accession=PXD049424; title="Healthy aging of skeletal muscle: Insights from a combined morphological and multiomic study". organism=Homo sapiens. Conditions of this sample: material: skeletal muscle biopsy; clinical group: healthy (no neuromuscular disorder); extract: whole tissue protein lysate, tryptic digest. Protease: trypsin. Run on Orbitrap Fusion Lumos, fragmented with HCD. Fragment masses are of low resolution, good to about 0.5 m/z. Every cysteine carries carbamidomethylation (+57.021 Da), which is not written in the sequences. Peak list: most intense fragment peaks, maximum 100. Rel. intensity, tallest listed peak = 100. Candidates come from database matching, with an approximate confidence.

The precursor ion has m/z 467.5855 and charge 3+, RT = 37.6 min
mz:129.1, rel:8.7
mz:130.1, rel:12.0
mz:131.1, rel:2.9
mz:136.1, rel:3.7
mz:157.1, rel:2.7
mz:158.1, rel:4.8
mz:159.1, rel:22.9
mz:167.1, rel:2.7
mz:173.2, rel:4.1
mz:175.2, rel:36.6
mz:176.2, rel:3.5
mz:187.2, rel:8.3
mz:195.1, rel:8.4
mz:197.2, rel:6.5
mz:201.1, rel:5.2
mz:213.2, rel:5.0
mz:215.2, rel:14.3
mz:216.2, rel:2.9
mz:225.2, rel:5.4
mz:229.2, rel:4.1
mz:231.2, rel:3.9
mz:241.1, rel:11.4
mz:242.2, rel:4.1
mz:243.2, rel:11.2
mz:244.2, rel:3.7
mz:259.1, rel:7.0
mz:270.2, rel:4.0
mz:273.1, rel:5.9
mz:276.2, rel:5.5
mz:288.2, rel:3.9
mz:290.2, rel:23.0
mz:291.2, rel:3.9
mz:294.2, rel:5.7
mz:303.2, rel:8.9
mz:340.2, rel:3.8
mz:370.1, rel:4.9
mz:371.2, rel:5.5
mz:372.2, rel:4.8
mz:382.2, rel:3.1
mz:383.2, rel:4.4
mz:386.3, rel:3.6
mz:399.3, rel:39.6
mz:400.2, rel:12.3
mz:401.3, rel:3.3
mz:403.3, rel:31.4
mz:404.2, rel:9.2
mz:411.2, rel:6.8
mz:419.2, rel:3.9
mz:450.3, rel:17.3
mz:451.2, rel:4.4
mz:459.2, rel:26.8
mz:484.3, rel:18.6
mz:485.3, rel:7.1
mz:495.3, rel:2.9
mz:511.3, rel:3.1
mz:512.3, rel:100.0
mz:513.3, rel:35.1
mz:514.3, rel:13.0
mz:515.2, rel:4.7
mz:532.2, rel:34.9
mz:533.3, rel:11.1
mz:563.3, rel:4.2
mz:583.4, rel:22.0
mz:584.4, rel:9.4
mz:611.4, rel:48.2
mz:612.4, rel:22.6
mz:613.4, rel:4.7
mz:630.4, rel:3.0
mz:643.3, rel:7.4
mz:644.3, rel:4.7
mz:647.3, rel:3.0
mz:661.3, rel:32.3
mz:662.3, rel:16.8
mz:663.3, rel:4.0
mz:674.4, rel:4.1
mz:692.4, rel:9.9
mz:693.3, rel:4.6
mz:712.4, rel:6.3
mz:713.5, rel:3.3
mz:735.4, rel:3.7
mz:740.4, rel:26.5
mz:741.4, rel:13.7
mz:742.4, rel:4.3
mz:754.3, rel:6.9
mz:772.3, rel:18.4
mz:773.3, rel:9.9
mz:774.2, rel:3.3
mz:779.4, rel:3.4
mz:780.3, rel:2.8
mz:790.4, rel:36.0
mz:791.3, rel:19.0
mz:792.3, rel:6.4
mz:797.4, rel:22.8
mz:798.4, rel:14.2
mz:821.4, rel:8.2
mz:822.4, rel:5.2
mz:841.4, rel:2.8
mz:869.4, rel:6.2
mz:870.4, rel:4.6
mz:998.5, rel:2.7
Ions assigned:
512.3 → b4
611.4 → b5
399.3 → b3
175.2 → y1
790.4 → y6
513.3 → b4 isotope
532.2 → y4
661.3 → y5
403.3 → y3
740.4 → b6
290.2 → y2
612.4 → b5 isotope
791.3 → y6 isotope
484.3 → a4
772.3 → y6-H2O
662.3 → y5 isotope
741.4 → b6 isotope
400.2 → b3 isotope
533.3 → y4 isotope
773.3 → y6-H2O isotope
404.2 → y3 isotope
129.1 → a1
869.4 → b7
273.1 → y2-NH3
158.1 → y1-NH3
270.2 → b2
382.2 → b3-NH3
495.3 → b4-NH3
998.5 → b8
157.1 → y1-H2O
First choice: RIQ[+0.9840]LVEEELDR (confidence 90%)
PTMs: deamidation on Q3
Formula: C59H101N17O22
Calculated monoisotopic mass: 1399.7307 Da
Order not fixed by the main ion series: R1-I2